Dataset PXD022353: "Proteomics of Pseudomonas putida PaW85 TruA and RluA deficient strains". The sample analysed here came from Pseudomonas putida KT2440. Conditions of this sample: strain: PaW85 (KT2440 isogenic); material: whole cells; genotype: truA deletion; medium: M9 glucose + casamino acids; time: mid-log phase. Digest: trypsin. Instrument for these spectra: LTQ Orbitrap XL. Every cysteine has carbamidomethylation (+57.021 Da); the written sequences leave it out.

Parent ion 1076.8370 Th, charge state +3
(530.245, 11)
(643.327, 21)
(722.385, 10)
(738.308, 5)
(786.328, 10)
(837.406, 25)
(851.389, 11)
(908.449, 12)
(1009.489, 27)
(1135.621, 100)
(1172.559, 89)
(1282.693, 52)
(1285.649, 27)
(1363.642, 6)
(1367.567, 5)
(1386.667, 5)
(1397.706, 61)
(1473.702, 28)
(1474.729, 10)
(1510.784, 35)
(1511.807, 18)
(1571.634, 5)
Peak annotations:
  643.327 y11²⁺
  722.385 y6
  738.308 b7
  786.328 b15²⁺
  837.406 y7
  851.389 b8
  908.449 y8
  1009.489 y9
  1172.559 y10
  1285.649 y11
  1367.567 b13
  1386.667 y12
  1473.702 y13
  1571.634 b15
Proposed peptide: DADHAVELANDSEFGLASTIYTADYALAER
ID confidence: 0.90
Modified residues: none | Chemical formula: C140H210N36O52 | Monoisotopic mass: 3227.4895 Da | Protein match: NAD+-dependent succinate semialdehyde dehydrogenase (sad-II, Q88I50) | Protein positions: 377-406 | Species: Pseudomonas putida | Measured neutral mass: 3227.489 Da